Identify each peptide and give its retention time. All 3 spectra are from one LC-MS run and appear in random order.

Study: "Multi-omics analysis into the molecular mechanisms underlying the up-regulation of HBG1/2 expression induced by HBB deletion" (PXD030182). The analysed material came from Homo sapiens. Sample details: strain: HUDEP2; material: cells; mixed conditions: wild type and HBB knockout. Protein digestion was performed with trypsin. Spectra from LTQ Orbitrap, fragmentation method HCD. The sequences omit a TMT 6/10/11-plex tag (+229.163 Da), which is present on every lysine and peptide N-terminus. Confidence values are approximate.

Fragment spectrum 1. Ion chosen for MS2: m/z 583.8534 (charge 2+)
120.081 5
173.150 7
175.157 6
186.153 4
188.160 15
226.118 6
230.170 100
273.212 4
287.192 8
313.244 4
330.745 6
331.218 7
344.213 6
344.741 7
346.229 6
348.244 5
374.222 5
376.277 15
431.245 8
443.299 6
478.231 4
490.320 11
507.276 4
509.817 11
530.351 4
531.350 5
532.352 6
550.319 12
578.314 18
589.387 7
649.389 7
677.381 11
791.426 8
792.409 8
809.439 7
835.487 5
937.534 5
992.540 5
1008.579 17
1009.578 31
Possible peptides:
  GSGFVNK [99%]
Assigned peaks:
| m/z | ion |
|---|---|
| 230.170 | whole tag |
| 578.314 | b4 |
| 376.277 | y1 |
| 550.319 | a4 |
| 677.381 | b5 |
| 490.320 | y2 |
| 791.426 | b6 |
| 431.245 | b3 |
| 287.192 | b1 |
| 589.387 | y3 |
| 649.389 | a5 |
| 346.229 | a2 |
| 374.222 | b2 |
| 120.081 | imm. F |
RT: 48.7 min

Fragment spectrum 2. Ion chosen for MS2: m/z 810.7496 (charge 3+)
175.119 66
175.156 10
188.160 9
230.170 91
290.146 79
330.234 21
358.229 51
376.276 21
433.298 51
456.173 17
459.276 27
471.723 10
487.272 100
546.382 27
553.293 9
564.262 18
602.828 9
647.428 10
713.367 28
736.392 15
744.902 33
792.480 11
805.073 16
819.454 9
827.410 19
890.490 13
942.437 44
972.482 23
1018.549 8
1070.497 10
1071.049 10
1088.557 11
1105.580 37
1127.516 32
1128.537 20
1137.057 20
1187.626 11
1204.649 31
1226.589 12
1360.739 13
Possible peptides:
  QEPENDQGVVSQAGKDDR [99%]
Assigned peaks:
| m/z | ion |
|---|---|
| 487.272 | b2 |
| 230.170 | whole tag |
| 290.146 | y2 |
| 175.119 | y1 |
| 358.229 | b1 |
| 942.437 | b6 |
| 1105.580 | y8 |
| 744.902 | y12^2 |
| 1127.516 | b8 |
| 1204.649 | y9 |
| 713.367 | b4 |
| 459.276 | a2 |
| 972.482 | y16^2 |
| 330.234 | a1 |
| 827.410 | b5 |
| 456.173 | int. PEND |
| 805.073 | parent-NH3^3 |
| 736.392 | y12-NH3^2 |
| 890.490 | y6 |
| 1360.739 | y11 |
| 1226.589 | b9 |
| 1187.626 | y9-NH3 |
| 1088.557 | y8-NH3 |
| 1071.049 | b16^2 |
| 1070.497 | b7 |
| 602.828 | y9^2 |
| 819.454 | y5 |
| 553.293 | y8^2 |
| 1018.549 | y7 |
RT: 41.3 min

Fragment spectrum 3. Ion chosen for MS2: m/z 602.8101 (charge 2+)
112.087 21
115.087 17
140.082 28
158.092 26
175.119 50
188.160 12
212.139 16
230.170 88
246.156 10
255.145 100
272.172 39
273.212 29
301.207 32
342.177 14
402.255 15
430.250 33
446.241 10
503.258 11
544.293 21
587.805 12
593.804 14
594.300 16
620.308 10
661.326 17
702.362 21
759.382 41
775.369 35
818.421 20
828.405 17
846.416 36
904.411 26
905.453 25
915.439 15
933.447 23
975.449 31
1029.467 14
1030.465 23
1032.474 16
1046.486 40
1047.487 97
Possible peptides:
  AENGTGSSPR [99%]
Assigned peaks:
| m/z | ion |
|---|---|
| 255.145 | y2-NH3 |
| 230.170 | whole tag |
| 175.119 | y1 |
| 759.382 | b6 |
| 272.172 | y2 |
| 846.416 | b7 |
| 775.369 | y8 |
| 430.250 | b2 |
| 301.207 | b1 |
| 273.212 | a1 |
| 158.092 | y1-NH3 |
| 904.411 | y9 |
| 905.453 | a8 |
| 933.447 | b8 |
| 112.087 | imm. R-NH3 |
| 702.362 | b5 |
| 544.293 | b3 |
| 818.421 | a7 |
| 828.405 | b7-H2O |
| 661.326 | y7 |
| 594.300 | parent-NH3^2 |
| 915.439 | b8-H2O |
| 402.255 | a2 |
| 342.177 | y3-NH3 |
| 593.804 | parent-H2O^2 |
| 503.258 | y5 |
RT: 15.5 min